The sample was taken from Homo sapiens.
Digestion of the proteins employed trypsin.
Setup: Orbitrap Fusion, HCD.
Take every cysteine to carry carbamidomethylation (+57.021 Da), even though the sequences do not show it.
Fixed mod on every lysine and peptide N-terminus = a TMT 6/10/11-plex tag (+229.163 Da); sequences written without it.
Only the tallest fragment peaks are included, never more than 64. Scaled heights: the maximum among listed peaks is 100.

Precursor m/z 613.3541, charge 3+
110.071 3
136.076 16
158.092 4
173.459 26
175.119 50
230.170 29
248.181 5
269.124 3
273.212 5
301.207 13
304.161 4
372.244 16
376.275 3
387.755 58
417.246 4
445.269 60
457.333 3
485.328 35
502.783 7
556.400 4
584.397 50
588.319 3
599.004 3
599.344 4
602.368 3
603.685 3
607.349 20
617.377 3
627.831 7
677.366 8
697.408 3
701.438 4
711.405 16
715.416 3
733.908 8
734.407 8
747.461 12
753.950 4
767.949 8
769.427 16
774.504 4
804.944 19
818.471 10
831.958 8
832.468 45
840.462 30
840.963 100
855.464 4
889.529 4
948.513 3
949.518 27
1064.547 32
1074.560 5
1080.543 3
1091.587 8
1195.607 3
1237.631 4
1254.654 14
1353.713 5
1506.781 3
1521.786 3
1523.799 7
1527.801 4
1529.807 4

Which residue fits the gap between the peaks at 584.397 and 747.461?
Gap of 163.064 observed, consistent with residue mass 163.063 for tyrosine (Y).

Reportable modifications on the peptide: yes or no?
No modification to report.

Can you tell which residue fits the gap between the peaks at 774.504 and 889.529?
The distance between the peaks is 115.025, which fits the residue mass of aspartate (D), 115.027.

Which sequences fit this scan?
AALVYSDDKLER (confidence 99%)

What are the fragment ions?
136.076 immonium Y; 158.092 y1-NH3; 175.119 y1; 230.170 tag ion; 273.212 a1; 301.207 b1; 304.161 y2; 372.244 b2; 387.755 y4^2+; 417.246 y3; 445.269 y5^2+; 457.333 a3; 485.328 b3; 502.783 y6^2+; 556.400 a4; 584.397 b4; 588.319 internal DDK; 607.349 parent-H2O^3+; 627.831 y8^2+; 677.366 y9^2+; 711.405 b9^2+; 715.416 internal DKLE; 733.908 y10^2+; 734.407 y10^2+ iso1; 747.461 b5; 767.949 b10^2+; 769.427 y11^2+; 774.504 y4; 832.468 b11^2+; 889.529 y5; 949.518 b7; 1064.547 b8; 1074.560 y7-NH3; 1091.587 y7; 1237.631 y8-NH3; 1254.654 y8; 1353.713 y9

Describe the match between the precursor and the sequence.
From the calculated m/z, 613.3523, an error of +2.9 ppm follows.

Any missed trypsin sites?
No cut occurred after K9, so the count is 1.

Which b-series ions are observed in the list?
b1, b2, b3, b4, b5, b7, b8, b9, b10 and b11.